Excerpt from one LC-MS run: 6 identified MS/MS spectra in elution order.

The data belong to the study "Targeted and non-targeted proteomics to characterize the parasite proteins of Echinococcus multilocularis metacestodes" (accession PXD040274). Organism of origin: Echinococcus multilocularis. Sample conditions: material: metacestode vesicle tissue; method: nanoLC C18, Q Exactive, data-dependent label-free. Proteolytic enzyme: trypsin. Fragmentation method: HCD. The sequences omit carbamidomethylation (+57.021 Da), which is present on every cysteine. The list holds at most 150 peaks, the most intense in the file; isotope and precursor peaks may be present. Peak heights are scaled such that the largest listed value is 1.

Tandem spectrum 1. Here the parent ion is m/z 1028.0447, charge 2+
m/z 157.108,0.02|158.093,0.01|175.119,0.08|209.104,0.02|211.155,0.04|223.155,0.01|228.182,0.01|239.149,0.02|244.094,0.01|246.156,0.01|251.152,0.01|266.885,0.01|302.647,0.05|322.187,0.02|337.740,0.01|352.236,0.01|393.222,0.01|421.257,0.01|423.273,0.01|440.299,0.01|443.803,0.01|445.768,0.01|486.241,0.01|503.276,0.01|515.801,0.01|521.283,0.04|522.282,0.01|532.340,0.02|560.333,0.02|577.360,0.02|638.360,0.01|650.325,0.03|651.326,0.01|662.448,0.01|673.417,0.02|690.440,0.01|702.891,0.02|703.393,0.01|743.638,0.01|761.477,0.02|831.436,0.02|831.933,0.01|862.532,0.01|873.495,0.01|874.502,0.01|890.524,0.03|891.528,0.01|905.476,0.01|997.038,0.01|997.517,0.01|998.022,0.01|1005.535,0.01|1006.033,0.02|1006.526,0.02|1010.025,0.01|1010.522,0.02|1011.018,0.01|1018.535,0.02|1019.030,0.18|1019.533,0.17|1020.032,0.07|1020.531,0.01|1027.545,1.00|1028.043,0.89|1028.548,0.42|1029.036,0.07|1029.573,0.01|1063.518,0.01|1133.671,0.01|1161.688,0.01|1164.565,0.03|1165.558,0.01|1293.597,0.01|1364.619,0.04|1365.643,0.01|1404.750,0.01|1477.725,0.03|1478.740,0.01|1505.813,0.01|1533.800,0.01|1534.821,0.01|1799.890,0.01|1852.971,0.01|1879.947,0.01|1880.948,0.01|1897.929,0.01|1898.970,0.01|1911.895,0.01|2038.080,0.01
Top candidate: RVLAHLAETGINEEQFAR at M+1, probability 0.99
Modified residues: none
Matched intensity: 87%
Labelled peaks: 175.119: y1; 246.156: y2; 393.222: y3; 521.283: y4; 650.325: y5; 1063.518: y9; 1164.565: y10; 1293.597: y11; 1477.725: y13; 440.299: b4; 577.360: b5; 690.440: b6; 761.477: b7; 890.524: b8; 1161.688: b11; 638.360: b12 2+; 1404.750: b13; 702.891: b13 2+; 1533.800: b14; 831.436: b15 2+; 1879.947: b17; 157.108: y1-H2O; 158.093: y1-NH3; 239.149: b2-NH3; 352.236: b3-NH3; 423.273: b4-NH3; 560.333: b5-NH3; 673.417: b6-NH3; 873.495: b8-NH3; 515.801: b10-H2O 2+; 228.182: a2; 662.448: a6; 1133.671: a11; 1505.813: a14; 1018.535: precursor-H2O 2+; 1019.030: precursor-NH3 2+; 1027.545: precursor 2+; 209.104: internal AH; 223.155: internal HL-CO; 244.094: internal NE; 251.152: internal HL; 322.187: internal LAH; 421.257: internal VLAH; 522.282: y4 13C; 651.326: y5 13C; 703.393: b13 2+ 13C; 831.933: b15 2+ 13C; 874.502: b8-NH3 13C; 891.528: b8 13C; 1019.533: precursor-NH3 2+ 13C; 1020.032: precursor-NH3 2+ 13C2; 1020.531: precursor-NH3 2+ 13C3; 1028.043: precursor 2+ 13C; 1028.548: precursor 2+ 13C2; 1478.740: y13 13C; 1880.948: b17 13C

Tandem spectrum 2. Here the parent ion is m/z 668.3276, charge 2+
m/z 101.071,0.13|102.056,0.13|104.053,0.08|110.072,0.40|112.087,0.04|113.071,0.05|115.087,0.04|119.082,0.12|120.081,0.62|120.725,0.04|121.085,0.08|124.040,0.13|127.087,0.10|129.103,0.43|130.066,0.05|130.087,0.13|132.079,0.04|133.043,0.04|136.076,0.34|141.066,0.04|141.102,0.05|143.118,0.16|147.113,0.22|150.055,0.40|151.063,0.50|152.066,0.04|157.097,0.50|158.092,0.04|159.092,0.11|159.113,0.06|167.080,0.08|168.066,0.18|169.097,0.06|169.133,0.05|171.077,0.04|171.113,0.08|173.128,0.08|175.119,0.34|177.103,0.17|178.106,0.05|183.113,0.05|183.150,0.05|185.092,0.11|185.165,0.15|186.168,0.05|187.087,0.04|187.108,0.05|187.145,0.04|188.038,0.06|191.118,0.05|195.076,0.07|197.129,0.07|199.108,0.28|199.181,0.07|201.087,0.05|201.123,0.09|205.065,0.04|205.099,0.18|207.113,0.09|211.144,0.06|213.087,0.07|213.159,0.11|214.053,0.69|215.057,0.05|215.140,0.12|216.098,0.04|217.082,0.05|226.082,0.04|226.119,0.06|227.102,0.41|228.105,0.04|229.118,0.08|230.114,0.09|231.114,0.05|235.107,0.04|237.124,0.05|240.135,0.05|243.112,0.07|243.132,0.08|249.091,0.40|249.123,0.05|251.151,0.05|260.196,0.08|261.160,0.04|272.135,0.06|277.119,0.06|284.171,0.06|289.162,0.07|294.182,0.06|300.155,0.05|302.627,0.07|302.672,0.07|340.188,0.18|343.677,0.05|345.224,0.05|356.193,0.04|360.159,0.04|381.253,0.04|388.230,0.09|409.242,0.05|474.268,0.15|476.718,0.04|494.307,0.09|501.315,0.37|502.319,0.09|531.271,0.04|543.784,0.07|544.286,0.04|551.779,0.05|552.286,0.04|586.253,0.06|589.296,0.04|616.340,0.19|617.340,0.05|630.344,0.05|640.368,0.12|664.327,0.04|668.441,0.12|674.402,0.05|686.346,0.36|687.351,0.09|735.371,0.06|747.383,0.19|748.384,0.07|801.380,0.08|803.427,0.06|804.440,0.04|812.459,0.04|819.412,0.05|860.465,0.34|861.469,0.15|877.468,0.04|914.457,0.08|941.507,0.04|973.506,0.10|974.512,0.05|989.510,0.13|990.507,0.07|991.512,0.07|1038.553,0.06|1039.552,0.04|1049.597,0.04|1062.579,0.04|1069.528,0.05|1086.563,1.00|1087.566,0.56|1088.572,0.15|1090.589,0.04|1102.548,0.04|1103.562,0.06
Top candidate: TM(+15.99)PELMDLVNR at M+1, probability 0.99
Modified residues: oxidation on M2
Matched intensity: 30%
Labelled peaks: 175.119: y1; 289.162: y2; 388.230: y3; 501.315: y4; 616.340: y5; 747.383: y6; 860.465: y7; 989.510: y8; 1086.563: y9; 543.784: y9 2+; 249.091: b2; 158.092: y1-NH3; 272.135: y2-NH3; 1069.528: y9-NH3; 185.092: b2-CH4SO; 340.188: internal PEL; 360.159: internal LMD; 586.253: internal PELMD; 102.056: imm(E); 104.053: imm(M); 112.087: imm(R-NH3); 502.319: y4 13C; 544.286: y9 2+ 13C; 617.340: y5 13C; 748.384: y6 13C; 861.469: y7 13C; 990.507: y8 13C; 991.512: y8 13C2; 1087.566: y9 13C; 1088.572: y9 13C2

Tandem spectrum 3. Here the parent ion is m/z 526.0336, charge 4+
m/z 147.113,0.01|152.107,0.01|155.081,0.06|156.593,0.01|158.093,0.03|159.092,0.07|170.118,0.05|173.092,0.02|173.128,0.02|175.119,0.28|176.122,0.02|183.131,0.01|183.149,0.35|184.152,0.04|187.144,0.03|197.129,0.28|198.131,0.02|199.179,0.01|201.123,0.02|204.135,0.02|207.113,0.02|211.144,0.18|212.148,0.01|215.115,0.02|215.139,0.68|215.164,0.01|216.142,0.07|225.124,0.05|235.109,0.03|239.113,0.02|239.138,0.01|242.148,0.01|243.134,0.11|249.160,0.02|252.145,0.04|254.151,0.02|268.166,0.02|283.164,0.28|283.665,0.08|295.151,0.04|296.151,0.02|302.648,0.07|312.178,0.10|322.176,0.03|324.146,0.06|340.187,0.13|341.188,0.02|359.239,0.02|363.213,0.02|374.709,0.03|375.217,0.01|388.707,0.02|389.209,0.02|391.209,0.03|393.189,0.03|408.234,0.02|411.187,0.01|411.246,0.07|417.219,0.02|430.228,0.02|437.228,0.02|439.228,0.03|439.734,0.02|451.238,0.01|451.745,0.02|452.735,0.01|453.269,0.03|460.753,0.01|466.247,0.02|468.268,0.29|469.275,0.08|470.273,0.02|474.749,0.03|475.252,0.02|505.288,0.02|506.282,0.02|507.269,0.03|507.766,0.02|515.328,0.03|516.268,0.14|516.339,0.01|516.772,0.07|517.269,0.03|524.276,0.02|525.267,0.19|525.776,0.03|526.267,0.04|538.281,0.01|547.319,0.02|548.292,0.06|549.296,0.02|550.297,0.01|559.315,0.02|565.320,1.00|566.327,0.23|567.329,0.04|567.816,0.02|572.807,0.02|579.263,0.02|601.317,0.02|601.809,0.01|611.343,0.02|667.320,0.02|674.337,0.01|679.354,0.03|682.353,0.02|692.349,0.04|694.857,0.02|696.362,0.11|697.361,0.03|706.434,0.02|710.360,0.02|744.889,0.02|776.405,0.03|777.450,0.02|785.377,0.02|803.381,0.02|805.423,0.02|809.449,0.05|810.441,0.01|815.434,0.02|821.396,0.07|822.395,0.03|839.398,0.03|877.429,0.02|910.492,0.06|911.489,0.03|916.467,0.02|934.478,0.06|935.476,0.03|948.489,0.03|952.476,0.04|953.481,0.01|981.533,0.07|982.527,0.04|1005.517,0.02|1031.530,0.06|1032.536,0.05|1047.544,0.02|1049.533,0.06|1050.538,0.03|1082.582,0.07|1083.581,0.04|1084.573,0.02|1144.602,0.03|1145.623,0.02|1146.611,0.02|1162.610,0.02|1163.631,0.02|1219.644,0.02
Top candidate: ELPLEIWHTATLMPGVHR at M+1, probability 0.99
Modified residues: none
Matched intensity: 64%
Labelled peaks: 175.119: y1; 312.178: y2; 156.593: y2 2+; 411.246: y3; 468.268: y4; 565.320: y5; 283.164: y5 2+; 696.362: y6; 809.449: y7; 910.492: y8; 981.533: y9; 1082.582: y10; 1219.644: y11; 243.134: b2; 340.187: b3; 453.269: b4; 158.093: y1-NH3; 295.151: y2-NH3; 451.238: y4-NH3; 548.292: y5-NH3; 601.317: y11-H2O 2+; 601.809: y11-NH3 2+; 694.857: y12-NH3 2+; 225.124: b2-H2O; 322.176: b3-H2O; 215.139: a2; 155.081: internal PG; 173.092: internal TA; 183.149: internal LP-CO; 211.144: internal LP; 239.113: internal HT; 254.151: internal PGV; 296.151: internal WH-CO; 324.146: internal WH; 391.209: internal PGVH; 417.219: internal ATLM; 437.228: internal IWH; 538.281: internal IWHT; 776.405: internal PLEIWH; 159.092: imm(W); 176.122: y1 13C; 184.152: internal LP-CO 13C; 212.148: internal LP 13C; 216.142: a2 13C; 283.665: y5 2+ 13C; 341.188: b3 13C; 469.275: y4 13C; 549.296: y5-NH3 13C; 550.297: y5-NH3 13C2; 566.327: y5 13C; 567.329: y5 13C2; 697.361: y6 13C; 911.489: y8 13C; 1083.581: y10 13C

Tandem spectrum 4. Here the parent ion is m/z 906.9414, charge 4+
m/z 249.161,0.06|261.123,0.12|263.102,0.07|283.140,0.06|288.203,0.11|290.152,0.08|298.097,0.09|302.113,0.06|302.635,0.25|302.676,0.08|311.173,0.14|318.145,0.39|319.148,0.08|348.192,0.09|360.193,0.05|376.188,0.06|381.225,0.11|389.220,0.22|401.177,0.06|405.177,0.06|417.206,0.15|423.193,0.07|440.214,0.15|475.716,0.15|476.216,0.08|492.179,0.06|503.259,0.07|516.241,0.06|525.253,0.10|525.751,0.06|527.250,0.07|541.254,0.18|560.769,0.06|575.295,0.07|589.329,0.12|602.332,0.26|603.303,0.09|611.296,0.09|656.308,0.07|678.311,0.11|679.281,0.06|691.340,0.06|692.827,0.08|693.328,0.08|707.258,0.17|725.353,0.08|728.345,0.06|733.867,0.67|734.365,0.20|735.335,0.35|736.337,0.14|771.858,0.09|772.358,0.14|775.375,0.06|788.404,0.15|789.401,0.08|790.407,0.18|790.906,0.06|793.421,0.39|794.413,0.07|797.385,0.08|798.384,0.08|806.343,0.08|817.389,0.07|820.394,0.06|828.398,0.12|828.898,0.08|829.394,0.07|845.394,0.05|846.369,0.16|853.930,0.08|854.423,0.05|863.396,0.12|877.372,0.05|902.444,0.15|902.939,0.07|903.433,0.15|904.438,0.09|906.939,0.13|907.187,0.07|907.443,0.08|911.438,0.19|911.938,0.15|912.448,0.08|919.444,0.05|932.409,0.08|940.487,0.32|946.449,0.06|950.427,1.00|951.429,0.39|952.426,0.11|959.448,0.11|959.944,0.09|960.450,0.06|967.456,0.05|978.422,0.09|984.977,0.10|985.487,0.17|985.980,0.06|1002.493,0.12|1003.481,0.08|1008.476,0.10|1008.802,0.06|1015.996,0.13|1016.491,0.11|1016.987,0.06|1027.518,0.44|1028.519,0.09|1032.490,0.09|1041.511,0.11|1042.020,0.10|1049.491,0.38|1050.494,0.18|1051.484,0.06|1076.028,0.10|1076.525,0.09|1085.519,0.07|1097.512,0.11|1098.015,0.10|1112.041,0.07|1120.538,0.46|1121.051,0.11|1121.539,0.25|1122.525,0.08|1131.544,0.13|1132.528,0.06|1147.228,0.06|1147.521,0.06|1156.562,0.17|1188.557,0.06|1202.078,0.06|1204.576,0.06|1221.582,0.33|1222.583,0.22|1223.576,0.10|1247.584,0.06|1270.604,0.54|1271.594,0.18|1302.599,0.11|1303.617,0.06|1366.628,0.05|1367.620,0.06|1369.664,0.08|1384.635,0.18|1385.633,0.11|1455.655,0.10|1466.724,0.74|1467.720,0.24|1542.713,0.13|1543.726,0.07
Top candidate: GKGPYVWDVEGNKYLDFLSAYTAVSQGHCHPK at M+1, probability 0.99
Modified residues: only the fixed ones
Matched intensity: 56%
Labelled peaks: 381.225: y3; 541.254: y4; 678.311: y5; 735.335: y6; 863.396: y7; 950.427: y8; 475.716: y8 2+; 1049.491: y9; 525.253: y9 2+; 1120.538: y10; 560.769: y10 2+; 1221.582: y11; 611.296: y11 2+; 1384.635: y12; 692.827: y12 2+; 1455.655: y13; 728.345: y13 2+; 1542.713: y14; 771.858: y14 2+; 828.398: y15 2+; 959.448: y17 2+; 1015.996: y18 2+; 1097.512: y19 2+; 503.259: b5; 602.332: b6; 788.404: b7; 903.433: b8; 1002.493: b9; 1131.544: b10; 1188.557: b11; 1302.599: b12; 797.385: b14 2+; 853.930: b15 2+; 911.438: b16 2+; 984.977: b17 2+; 1041.511: b18 2+; 1202.078: b21 2+; 846.369: y7-NH3; 932.409: y8-H2O; 516.241: y9-H2O 2+; 1204.576: y11-NH3; 1366.628: y12-H2O; 1367.620: y12-NH3; 985.487: b9-NH3; 1076.028: b19-H2O 2+; 1112.041: b20-NH3 2+; 902.444: precursor-NH3 4+; 261.123: internal PY; 263.102: internal DF; 298.097: internal HC; 302.113: internal WD; 318.145: internal GPY; 348.192: internal FLS; 360.193: internal PYV; 376.188: internal LDF; 492.179: internal GHCH; 319.148: internal GPY 13C; 476.216: y8 2+ 13C; 525.751: y9 2+ 13C; 693.328: y12 2+ 13C; 736.337: y6 13C; 772.358: y14 2+ 13C; 789.401: b7 13C; 828.898: y15 2+ 13C; 829.394: y15 2+ 13C2; 904.438: b8 13C; 911.938: b16 2+ 13C; 912.448: b16 2+ 13C2; 951.429: y8 13C; 952.426: y8 13C2; 959.944: y17 2+ 13C; 960.450: y17 2+ 13C2; 1016.491: y18 2+ 13C; 1016.987: y18 2+ 13C2; 1042.020: b18 2+ 13C; 1050.494: y9 13C; 1076.525: b19-H2O 2+ 13C; 1098.015: y19 2+ 13C; 1121.539: y10 13C; 1222.583: y11 13C; 1385.633: y12 13C; 1543.726: y14 13C

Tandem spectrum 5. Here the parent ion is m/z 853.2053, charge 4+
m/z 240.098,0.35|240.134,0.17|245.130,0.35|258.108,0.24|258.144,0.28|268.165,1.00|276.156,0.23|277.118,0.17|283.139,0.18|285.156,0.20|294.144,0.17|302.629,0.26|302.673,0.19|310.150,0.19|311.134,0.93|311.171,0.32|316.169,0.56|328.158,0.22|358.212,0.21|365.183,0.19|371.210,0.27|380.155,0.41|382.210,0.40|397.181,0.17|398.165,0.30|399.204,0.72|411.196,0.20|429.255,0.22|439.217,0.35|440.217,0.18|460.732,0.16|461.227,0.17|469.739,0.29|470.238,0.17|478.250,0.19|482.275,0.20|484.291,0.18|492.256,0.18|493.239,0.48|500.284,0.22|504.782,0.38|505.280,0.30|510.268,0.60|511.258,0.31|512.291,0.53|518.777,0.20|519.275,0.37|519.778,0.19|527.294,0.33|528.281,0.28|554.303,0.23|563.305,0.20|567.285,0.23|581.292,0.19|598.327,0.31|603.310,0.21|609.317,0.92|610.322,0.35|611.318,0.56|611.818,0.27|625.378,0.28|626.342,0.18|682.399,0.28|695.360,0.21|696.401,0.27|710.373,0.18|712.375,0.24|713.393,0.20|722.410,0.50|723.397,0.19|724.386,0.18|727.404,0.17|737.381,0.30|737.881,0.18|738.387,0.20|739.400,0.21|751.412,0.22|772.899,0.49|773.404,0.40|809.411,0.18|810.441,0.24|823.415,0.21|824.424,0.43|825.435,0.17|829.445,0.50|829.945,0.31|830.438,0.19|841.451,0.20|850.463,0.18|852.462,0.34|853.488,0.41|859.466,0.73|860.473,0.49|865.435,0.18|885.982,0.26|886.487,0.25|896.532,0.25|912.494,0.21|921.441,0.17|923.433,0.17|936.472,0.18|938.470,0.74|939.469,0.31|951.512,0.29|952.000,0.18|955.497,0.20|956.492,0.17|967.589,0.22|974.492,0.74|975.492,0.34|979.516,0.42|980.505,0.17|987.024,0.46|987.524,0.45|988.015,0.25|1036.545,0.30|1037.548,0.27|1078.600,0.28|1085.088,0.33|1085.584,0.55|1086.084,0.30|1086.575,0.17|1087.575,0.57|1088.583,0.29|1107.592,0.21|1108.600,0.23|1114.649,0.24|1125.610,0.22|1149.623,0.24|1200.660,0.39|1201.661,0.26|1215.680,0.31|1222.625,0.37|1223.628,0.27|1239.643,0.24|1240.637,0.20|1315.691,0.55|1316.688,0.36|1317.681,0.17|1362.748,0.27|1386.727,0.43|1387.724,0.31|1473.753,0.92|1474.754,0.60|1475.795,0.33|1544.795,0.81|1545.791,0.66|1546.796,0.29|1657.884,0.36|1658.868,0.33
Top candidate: QAQSLKGQNVANPVAMLLASADLLDHLGLYEK at M+2, probability 0.98
Modified residues: none
Matched intensity: 68%
Labelled peaks: 276.156: y2; 439.217: y3; 609.317: y5; 722.410: y6; 859.466: y7; 974.492: y8; 1087.575: y9; 1200.660: y10; 1315.691: y11; 1386.727: y12; 1473.753: y13; 737.381: y13 2+; 1544.795: y14; 772.899: y14 2+; 1657.884: y15; 829.445: y15 2+; 885.982: y16 2+; 951.512: y17 2+; 987.024: y18 2+; 1036.545: y19 2+; 1085.088: y20 2+; 328.158: b3; 528.281: b5; 713.393: b7; 841.451: b8; 955.497: b9; 478.250: b9 2+; 1125.610: b11; 563.305: b11 2+; 1239.643: b12; 258.144: y2-H2O; 310.150: b3-H2O; 311.134: b3-NH3; 397.181: b4-H2O; 398.165: b4-NH3; 510.268: b5-H2O; 511.258: b5-NH3; 824.424: b8-NH3; 938.470: b9-NH3; 469.739: b9-NH3 2+; 518.777: b10-H2O 2+; 519.275: b10-NH3 2+; 1107.592: b11-H2O; 554.303: b11-H2O 2+; 1222.625: b12-NH3; 611.318: b12-H2O 2+; 500.284: a5; 245.130: internal ML; 268.165: internal PVA; 283.139: internal ANP; 285.156: internal NVA; 311.171: internal NPV; 316.169: internal AML; 382.210: internal VANP; 399.204: internal PVAM; 429.255: internal AMLL; 512.291: internal PVAML; 625.378: internal PVAMLL; 440.217: y3 13C; 470.238: b9-NH3 2+ 13C; 519.778: b10-NH3 2+ 13C; 610.322: y5 13C; 611.818: b12-H2O 2+ 13C; 737.881: y13 2+ 13C; 738.387: y13 2+ 13C2; 773.404: y14 2+ 13C; 829.945: y15 2+ 13C; 860.473: y7 13C; 886.487: y16 2+ 13C; 939.469: b9-NH3 13C; 956.492: b9 13C; 975.492: y8 13C; 987.524: y18 2+ 13C; 1085.584: y20 2+ 13C; 1086.084: y20 2+ 13C2; 1088.583: y9 13C; 1108.600: b11-H2O 13C; 1201.661: y10 13C; 1223.628: b12-NH3 13C; 1240.637: b12 13C; 1316.688: y11 13C; 1317.681: y11 13C2; 1387.724: y12 13C; 1474.754: y13 13C; 1545.791: y14 13C; 1546.796: y14 13C2

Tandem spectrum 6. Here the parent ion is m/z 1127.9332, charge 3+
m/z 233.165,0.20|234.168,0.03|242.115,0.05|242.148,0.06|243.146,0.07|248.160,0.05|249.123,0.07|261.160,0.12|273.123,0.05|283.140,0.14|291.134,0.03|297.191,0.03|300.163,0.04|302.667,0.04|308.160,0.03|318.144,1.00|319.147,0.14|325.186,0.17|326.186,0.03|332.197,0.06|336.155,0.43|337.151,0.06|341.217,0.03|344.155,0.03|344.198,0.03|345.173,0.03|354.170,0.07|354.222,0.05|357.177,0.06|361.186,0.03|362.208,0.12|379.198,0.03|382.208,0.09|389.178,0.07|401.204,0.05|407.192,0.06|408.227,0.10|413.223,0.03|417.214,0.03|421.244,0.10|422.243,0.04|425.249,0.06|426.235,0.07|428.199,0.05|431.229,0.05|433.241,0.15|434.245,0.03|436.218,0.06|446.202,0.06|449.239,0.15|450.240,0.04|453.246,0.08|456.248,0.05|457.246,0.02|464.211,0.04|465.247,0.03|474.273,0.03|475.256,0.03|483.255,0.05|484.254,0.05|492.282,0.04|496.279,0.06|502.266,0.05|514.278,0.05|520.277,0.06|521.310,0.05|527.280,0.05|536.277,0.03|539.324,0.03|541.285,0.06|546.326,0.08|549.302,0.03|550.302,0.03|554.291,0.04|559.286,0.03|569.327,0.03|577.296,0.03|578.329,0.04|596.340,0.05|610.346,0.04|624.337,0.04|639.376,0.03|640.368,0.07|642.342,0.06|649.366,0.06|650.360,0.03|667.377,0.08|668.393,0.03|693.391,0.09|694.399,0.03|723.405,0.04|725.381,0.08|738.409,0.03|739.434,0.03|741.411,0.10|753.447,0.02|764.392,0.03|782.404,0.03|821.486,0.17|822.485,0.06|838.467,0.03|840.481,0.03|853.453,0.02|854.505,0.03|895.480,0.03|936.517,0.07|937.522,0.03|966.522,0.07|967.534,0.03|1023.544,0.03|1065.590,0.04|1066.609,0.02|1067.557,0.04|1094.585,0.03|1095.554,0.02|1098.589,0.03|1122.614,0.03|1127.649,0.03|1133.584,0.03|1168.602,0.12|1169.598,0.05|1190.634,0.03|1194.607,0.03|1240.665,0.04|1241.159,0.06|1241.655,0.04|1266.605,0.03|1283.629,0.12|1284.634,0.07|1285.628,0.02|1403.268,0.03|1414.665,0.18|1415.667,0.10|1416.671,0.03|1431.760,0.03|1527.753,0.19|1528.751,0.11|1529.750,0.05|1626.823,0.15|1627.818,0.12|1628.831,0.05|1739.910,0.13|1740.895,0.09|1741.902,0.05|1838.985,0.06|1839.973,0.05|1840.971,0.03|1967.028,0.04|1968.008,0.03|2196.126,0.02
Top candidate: STFIAGPQVTLADLQVIVLMDTMDKFLANTK at M+1, probability 0.99
Modified residues: none
Matched intensity: 64%
Labelled peaks: 248.160: y2; 362.208: y3; 433.241: y4; 546.326: y5; 693.391: y6; 821.486: y7; 936.517: y8; 1067.557: y9; 1168.602: y10; 1283.629: y11; 1414.665: y12; 1527.753: y13; 1626.823: y14; 1739.910: y15; 1838.985: y16; 1967.028: y17; 1133.584: y20 2+; 1240.665: y22 2+; 336.155: b3; 449.239: b4; 520.277: b5; 577.296: b6; 345.173: y3-NH3; 1266.605: y11-NH3; 318.144: b3-H2O; 431.229: b4-H2O; 502.266: b5-H2O; 559.286: b6-H2O; 1098.589: b11-NH3; 308.160: a3; 421.244: a4; 492.282: a5; 549.302: a6; 233.165: internal FI-CO; 242.148: internal LQ; 249.123: internal TF; 261.160: internal FI; 283.140: internal GPQ; 325.186: internal PQV; 332.197: internal FIA; 341.217: internal LQV; 344.198: internal VLM; 357.177: internal DLQ; 382.208: internal GPQV; 401.204: internal TLAD; 426.235: internal PQVT; 456.248: internal DLQV; 234.168: internal FI-CO 13C; 319.147: b3-H2O 13C; 434.245: y4 13C; 450.240: b4 13C; 550.302: a6 13C; 694.399: y6 13C; 822.485: y7 13C; 937.522: y8 13C; 1169.598: y10 13C; 1241.159: y22 2+ 13C; 1241.655: y22 2+ 13C2; 1284.634: y11 13C; 1285.628: y11 13C2; 1415.667: y12 13C; 1416.671: y12 13C2; 1528.751: y13 13C; 1529.750: y13 13C2; 1627.818: y14 13C; 1628.831: y14 13C2; 1839.973: y16 13C; 1840.971: y16 13C2